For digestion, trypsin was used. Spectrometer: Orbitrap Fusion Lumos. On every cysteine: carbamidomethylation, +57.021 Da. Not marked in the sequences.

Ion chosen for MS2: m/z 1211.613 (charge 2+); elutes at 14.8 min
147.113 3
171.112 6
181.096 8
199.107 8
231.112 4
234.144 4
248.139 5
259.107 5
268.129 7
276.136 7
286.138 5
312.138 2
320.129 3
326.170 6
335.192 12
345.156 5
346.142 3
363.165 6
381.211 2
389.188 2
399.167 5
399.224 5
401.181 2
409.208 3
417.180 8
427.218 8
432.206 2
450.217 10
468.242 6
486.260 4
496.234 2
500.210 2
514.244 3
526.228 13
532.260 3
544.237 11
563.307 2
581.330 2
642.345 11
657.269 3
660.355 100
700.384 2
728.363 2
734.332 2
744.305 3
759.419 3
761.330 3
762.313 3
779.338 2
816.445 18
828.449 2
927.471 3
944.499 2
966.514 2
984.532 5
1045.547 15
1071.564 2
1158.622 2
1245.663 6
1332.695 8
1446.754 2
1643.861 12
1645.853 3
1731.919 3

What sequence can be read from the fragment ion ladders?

The precursor ion at m/z 1211.613 carries charge 2+, so its neutral mass is 2421.211 Da.

y ladder, read from the C-terminal end, beginning with water plus a proton (19.018):
y1 147.113: +128.095 = K
y2 234.144: +87.031 = S
y3 335.192: +101.048 = T
y4 450.217: +115.025 = D
y5 563.307: +113.090 = L/I
y6 660.355: +97.048 = P
y7 759.419: +99.064 = V
y8 816.445: +57.026 = G
y9 944.499: +128.054 = Q
y10 1045.547: +101.048 = T
y11 1158.622: +113.075 = L/I
y12 1245.663: +87.041 = S
y13 1332.695: +87.032 = S
y(n) 1643.861: +311.166 = an open gap
MH+ minus the last y ion: 778.36 = an open gap

b-ion ladder, read starting at the N-terminus, from a single proton (1.007):
b2 276.136: +275.129 = a mass that would fit F + Q, or K + M(+15.99)
b3 363.165: +87.029 = S
b(n) 779.338: +416.173 = an open gap

The steps fix <275.129>S<416.173><311.166>SSLTQGVPLDTSK, where a mass stands for residues that they leave open. I and L are not distinguished.

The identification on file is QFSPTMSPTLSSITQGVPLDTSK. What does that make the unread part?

275.129 = QF (calculated 275.127)
416.173 = PTMS (calculated 416.173)
311.166 = PTL (calculated 311.185)
The peptide's calculated mass is 2421.210 Da.

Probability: 99%
Peak annotations: 147.11: y(1)+; 171.11: internal PT-CO; 181.10: internal PT-H2O; 199.11: internal PT; 234.14: y(2)+; 248.14: a(2)+; 259.11: b(2)-NH3+; 268.13: internal SPT-H2O; 276.14: b(2)+; 286.14: internal SPT; 326.17: internal PLD; 335.19: y(3)+; 345.16: b(3)-H2O+; 346.14: b(3)-NH3+; 363.17: b(3)+; 399.22: internal SPTL; 417.18: internal SPTM; 427.22: internal PLDT; 432.21: y(4)-H2O+; 450.22: y(4)+; 544.24: b(5)-NH3+; 563.31: y(5)+; 642.35: y(6)-H2O+; 660.36: y(6)+; 759.42: y(7)+; 761.33: b(7)-H2O+; 762.31: b(7)-NH3+; 779.34: b(7)+; 816.45: y(8)+; 927.47: y(9)-NH3+; 944.50: y(9)+; 1045.55: y(10)+; 1158.62: y(11)+; 1245.66: y(12)+; 1332.70: y(13)+; 1643.86: y(16)+